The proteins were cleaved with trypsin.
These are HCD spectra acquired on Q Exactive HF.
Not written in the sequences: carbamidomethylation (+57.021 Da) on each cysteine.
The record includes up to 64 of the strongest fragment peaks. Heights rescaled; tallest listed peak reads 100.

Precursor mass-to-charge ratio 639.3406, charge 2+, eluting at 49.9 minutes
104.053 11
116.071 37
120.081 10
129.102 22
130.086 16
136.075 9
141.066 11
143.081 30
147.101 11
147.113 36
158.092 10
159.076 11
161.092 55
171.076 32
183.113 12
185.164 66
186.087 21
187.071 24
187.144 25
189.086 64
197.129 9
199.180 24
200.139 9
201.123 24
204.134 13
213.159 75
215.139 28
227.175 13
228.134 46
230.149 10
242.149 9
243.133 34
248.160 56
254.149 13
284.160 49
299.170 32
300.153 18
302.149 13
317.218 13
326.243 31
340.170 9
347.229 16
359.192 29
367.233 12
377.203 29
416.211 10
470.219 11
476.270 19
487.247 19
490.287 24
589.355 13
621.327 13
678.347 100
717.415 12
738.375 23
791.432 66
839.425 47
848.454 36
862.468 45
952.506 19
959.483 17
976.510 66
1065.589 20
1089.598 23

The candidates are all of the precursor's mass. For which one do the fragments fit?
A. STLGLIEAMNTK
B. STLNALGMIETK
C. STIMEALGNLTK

B; STLNALGMIETK. b and y ions that find a matching peak: 6 for A, 13 for B and 5 for C.

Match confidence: firm, 99%
Fragment annotation:
y1 +K 147.113
y2 +T 248.160
y3 +E 377.203
y4 +I 490.287
y5 +M 621.327
y6 +G 678.347
y7 +L 791.432
y8 +A 862.468
y9 +N 976.510
y10 +L 1089.598
b2 +ST 189.086
b4 +LN 416.211
b5 +A 487.247
y1-H2O 129.102
y1-NH3 130.086
y2-H2O 230.149
y3-H2O 359.192
y9-NH3 959.483
b2-H2O 171.076
b3-H2O 284.160
b5-NH3 470.219
a2 161.092
internal NA-CO 158.092
internal NA 186.087
internal TL-CO 187.144
internal TL-H2O 197.129
internal LN-CO 200.139
internal TL 215.139
internal LN 228.134
internal ALG 242.149
internal IE 243.133
internal LNA 299.170
imm(M) 104.053